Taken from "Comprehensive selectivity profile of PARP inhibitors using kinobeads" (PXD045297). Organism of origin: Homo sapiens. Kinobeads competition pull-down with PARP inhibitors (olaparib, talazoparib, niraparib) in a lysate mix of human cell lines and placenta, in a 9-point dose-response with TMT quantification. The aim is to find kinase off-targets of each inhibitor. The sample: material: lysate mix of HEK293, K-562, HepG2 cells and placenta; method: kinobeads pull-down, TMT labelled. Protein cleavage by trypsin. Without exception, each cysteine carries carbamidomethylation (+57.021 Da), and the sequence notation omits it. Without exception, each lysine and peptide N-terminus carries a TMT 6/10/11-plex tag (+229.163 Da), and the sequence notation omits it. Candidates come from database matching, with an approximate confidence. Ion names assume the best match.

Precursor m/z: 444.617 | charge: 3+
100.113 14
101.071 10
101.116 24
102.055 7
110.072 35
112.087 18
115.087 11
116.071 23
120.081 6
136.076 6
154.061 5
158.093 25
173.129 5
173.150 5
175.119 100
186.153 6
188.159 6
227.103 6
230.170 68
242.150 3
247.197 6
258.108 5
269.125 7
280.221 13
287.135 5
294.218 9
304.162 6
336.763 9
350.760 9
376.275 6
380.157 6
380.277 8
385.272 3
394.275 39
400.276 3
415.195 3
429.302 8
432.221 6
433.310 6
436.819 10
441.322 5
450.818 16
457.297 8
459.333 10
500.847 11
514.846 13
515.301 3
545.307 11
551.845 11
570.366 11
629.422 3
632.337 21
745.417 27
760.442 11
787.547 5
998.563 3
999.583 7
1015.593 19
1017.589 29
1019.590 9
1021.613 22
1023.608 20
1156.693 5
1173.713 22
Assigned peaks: 101.071: immonium Q, 102.055: immonium E, 112.087: immonium R-NH3, 158.093: y1-NH3, 175.119: y1, 230.170: tag ion, 287.135: y2-NH3, 294.218: b1²⁺, 304.162: y2, 350.760: b2²⁺, 385.272: b3-H2O²⁺, 394.275: b3²⁺, 415.195: y3-NH3, 432.221: y3, 450.818: b4²⁺, 514.846: b5²⁺, 545.307: y4, 570.366: b6-H2O²⁺, 632.337: y5, 745.417: y6, 787.547: b3
ID: KLSLQER
Probability correct: 0.99
Calculated monoisotopic mass: 1330.8338 Da; Explained intensity: 49%; Cleavages seen: 6 of 6; Neutral mass: 1330.829 Da